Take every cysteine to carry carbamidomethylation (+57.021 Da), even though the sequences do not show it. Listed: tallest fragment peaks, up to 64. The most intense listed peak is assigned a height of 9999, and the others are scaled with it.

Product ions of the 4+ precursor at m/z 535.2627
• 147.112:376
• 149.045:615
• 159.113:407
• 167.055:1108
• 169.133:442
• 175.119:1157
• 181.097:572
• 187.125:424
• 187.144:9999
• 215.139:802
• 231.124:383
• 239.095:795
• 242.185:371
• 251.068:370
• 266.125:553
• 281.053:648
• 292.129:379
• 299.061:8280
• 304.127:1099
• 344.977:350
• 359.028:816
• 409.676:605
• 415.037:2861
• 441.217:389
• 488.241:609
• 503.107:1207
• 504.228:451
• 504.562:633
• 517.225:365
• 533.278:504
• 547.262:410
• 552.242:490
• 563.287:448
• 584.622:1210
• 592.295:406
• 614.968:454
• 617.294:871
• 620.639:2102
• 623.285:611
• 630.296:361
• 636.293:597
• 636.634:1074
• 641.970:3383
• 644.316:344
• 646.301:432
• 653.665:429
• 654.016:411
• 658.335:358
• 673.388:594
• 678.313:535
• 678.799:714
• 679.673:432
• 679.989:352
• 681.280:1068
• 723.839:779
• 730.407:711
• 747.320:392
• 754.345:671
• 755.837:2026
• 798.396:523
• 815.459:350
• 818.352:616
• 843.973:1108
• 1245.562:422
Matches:
1. TIGDLKHQLENAHETM(ox)ER: 0.99
Theoretical neutral mass: 2137.0222 Da | Explained intensity: 45% | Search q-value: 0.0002 | Source protein: Uncharacterized protein (pdam_00001018, A0A3M6T619) | Measured neutral mass: 2137.022 Da | Order not shown by the fragments: G3-D4, L5-K6, H7-Q8, L9-A12, M16-E17
Fragment ions:
- 187.144: a_2
- 641.970: y_16^3
- 755.837: y_12^2
- 584.622: y_14^3
- 175.119: y_1
- 681.280: y_5
- 215.139: b_2
- 723.839: y_12-CH4SO^2
- 678.799: y_11-NH3^2
- 754.345: y_6-CH4SO
- 504.562: y_12^3 iso1
- 818.352: y_6
- 623.285: y_10^2
- 409.676: y_6^2
- 266.125: internal HQ
- 678.313: y_11-H2O^2
- 552.242: y_4
- 504.228: y_12^3
- 563.287: b_15^3
- 679.673: y_17^3
- 1245.562: y_10
- 747.320: y_12-NH3^2
- 242.185: internal LK

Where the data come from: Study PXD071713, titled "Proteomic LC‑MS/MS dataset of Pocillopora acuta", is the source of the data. The sample under study is from Pocillopora acuta. The study asks which coral proteins change at the onset of metamorphosis, from swimming planula to the metamorphosis-committed settler (stage 4). Pools of larvae from distinct brooding Pocillopora acuta parent colonies were sampled at both stages to consider maternal carry-over effects. Digestion: trypsin. Mass spectrometer Q Exactive HF, fragmentation HCD.